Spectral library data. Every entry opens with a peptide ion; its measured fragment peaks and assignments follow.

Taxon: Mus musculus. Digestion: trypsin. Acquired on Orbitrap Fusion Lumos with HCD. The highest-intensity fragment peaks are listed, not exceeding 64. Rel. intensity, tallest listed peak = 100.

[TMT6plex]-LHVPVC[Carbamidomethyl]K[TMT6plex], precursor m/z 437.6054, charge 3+
• 120.081  7
• 133.043  2 "imm(C(cam))"
• 157.125  1
• 159.092  2
• 169.133  33 "int. VP-CO"
• 170.060  1
• 173.150  3
• 175.119  4
• 176.160  1
• 178.198  2
• 178.205  4
• 186.153  2
• 188.159  1
• 190.134  1
• 197.128  7 "int. VP"
• 201.087  1
• 218.665  1
• 226.663  19
• 229.167  1
• 229.186  1
• 230.170  51 "tag ion"
• 232.141  1
• 240.660  10 "b2++"
• 247.197  4
• 248.180  1
• 268.657  2 "y2++"
• 272.166  1
• 276.196  1
• 288.203  1
• 290.195  2 "b3++"
• 303.178  1
• 313.243  1
• 315.259  22 "a1"
• 330.270  2
• 342.251  1
• 343.254  67 "b1"
• 357.159  1 "int. PVC[Carbamidomethyl]"
• 360.281  1
• 366.718  2 "y4++"
• 376.276  26 "y1"
• 382.189  1
• 418.312  1
• 434.260  2
• 445.298  1
• 452.294  1
• 452.318  29 "a2"
• 473.328  1
• 479.307  1
• 479.330  1
• 480.313  100 "b2"
• 519.279  2 "y2-NH3"
• 536.306  92 "y2"
• 544.364  1
• 551.387  9 "a3"
• 575.314  2
• 579.381  20 "b3"
• 635.374  37 "y3"
• 645.359  1
• 688.399  2
• 720.493  2
• 732.427  22 "y4"
• 734.509  2
Reliability: firm, 98%

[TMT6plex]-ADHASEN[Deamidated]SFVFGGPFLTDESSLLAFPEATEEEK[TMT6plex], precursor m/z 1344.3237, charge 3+
• 120.081  5 "imm(F)"
• 178.198  3
• 178.204  13
• 217.134  7 "int. PF-CO"
• 227.103  5 "int. PE"
• 230.170  14 "tag ion"
• 245.129  6 "int. PF"
• 298.140  4 "int. PEA"
• 302.151  3 "int. GPF"
• 376.276  18 "y1"
• 416.235  19 "b2"
• 472.257  4
• 478.246  3
• 505.319  14 "y2"
• 512.732  4 "b8-H2O++"
• 521.245  4
• 521.738  7 "b8++"
• 525.300  3 "a3"
• 553.294  15 "b3"
• 574.289  4 "int. PFLTD"
• 586.266  9 "b9-H2O++"
• 594.779  3
• 595.273  9 "b9++"
• 624.331  14 "b4"
• 630.808  3
• 634.362  15 "y3"
• 635.800  4 "b10-H2O++"
• 644.806  14 "b10++"
• 711.363  8 "b5"
• 746.851  4 "b12++"
• 763.404  11 "y4"
• 775.361  11 "b13++"
• 812.411  5 "a6"
• 840.405  19 "b6"
• 858.416  5
• 864.452  16 "y5"
• 883.425  9
• 897.422  8 "b15++"
• 935.489  19 "y6"
• 937.422  3 "b7-H2O"
• 955.432  35 "b7"
• 1024.456  4 "b8-H2O"
• 1041.481  5
• 1042.467  14 "b8"
• 1046.522  3 "y7-H2O"
• 1064.531  6 "y7"
• 1143.572  8 "y8-H2O"
• 1160.570  5
• 1161.583  100 "y8"
• 1171.526  6 "b9-H2O"
• 1188.547  7
• 1189.537  20 "b9"
• 1260.610  9 "a10"
• 1270.592  4 "b10-H2O"
• 1287.614  7
• 1288.604  31 "b10"
• 1308.652  35 "y9"
• 1379.690  27 "y10"
• 1407.679  5 "a11"
• 1434.684  3
• 1435.673  19 "b11"
• 1492.671  4
• 1492.773  11 "y11"
• 1549.715  16 "b13"
Reliability: firm, 99%

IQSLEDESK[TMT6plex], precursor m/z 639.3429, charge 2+
• 166.086  1
• 171.076  2
• 173.128  10 "int. SL-CO"
• 173.150  1
• 178.202  5
• 188.103  2 "int. QS-CO"
• 198.087  5 "int. QS-H2O"
• 199.071  2
• 201.123  6 "int. SL"
• 208.097  6
• 214.155  2 "a2"
• 215.139  2 "int. LE-CO"
• 216.098  6 "int. QS"
• 225.123  15 "b2-NH3"
• 227.066  2 "int. ED-H2O"
• 230.170  20 "tag ion"
• 242.150  30 "b2"
• 243.134  3 "int. LE"
• 245.077  2 "int. ED"
• 266.150  4
• 279.134  1
• 284.161  1
• 294.145  5
• 311.172  21 "b3-H2O"
• 312.155  5 "b3-NH3"
• 329.182  19 "b3"
• 330.166  3 "int. SLE"
• 356.109  1
• 358.162  1 "int. LED"
• 376.276  22 "y1"
• 396.261  2
• 424.256  2 "b4-H2O"
• 440.214  2
• 445.193  1 "int. SLED"
• 457.334  2
• 458.225  1 "int. QSLE"
• 463.308  48 "y2"
• 500.325  2
• 555.241  2
• 557.856  3
• 564.791  2
• 573.796  7 "y8-H2O++"
• 574.340  10 "y3-H2O"
• 592.351  45 "y3"
• 689.366  3 "y4-H2O"
• 707.377  64 "y4"
• 800.399  1
• 807.373  1
• 818.409  16 "y5-H2O"
• 821.441  2
• 836.420  61 "y5"
• 846.404  2
• 913.482  2
• 931.495  2 "y6-H2O"
• 949.504  27 "y6"
• 1018.525  9 "y7-H2O"
• 1036.535  100 "y7"
• 1119.638  3
• 1120.639  6
• 1122.649  2
• 1123.648  3
• 1129.555  1
• 1147.567  10 "y8-NH3"
• 1164.593  1 "y8"
Reliability: firm, 99%

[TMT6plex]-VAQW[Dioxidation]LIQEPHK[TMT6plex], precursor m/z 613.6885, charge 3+
• 120.081  7
• 146.060  3
• 166.061  3
• 174.055  27
• 178.201  20
• 199.181  2
• 202.050  3
• 207.124  3 "int. PH-CO"
• 230.114  2 "int. QE-CO"
• 230.170  32 "tag ion"
• 235.119  7 "int. PH"
• 240.098  2 "int. QE-H2O"
• 242.150  2 "int. IQ"
• 248.165  2
• 253.130  2
• 257.171  28 "y2++"
• 258.109  4 "int. QE"
• 262.163  3
• 301.244  9 "a1"
• 305.698  14 "y3++"
• 313.243  2
• 329.239  16 "b1"
• 331.218  2
• 359.708  2
• 361.214  4 "y4-H2O++"
• 372.281  4 "a2"
• 373.706  10
• 376.276  57 "y1"
• 400.276  17 "b2"
• 417.302  2
• 418.172  3 "int. AQW[Dioxidation]"
• 425.735  4 "y5-NH3++"
• 442.323  5
• 449.612  2
• 473.329  4
• 500.340  3 "a3"
• 513.335  42 "y2"
• 523.319  3
• 527.350  4
• 528.335  24 "b3"
• 544.364  3
• 545.361  47
• 592.682  4
• 610.388  72 "y3"
• 652.460  5
• 718.409  16 "a4"
• 721.419  10 "y4-H2O"
• 739.429  8 "y4"
• 746.404  100 "b4"
• 783.460  3
• 827.501  2
• 831.492  19 "a5"
• 849.477  5 "y5-H2O"
• 850.462  12 "y5-NH3"
• 859.488  58 "b5"
• 859.551  2
• 867.489  7 "y5"
• 944.579  5 "a6"
• 952.397  4
• 972.571  26 "b6"
• 980.572  5 "y6"
• 1072.646  2
• 1100.630  9 "b7"
• 1229.673  6 "b8"
Reliability: good, 90%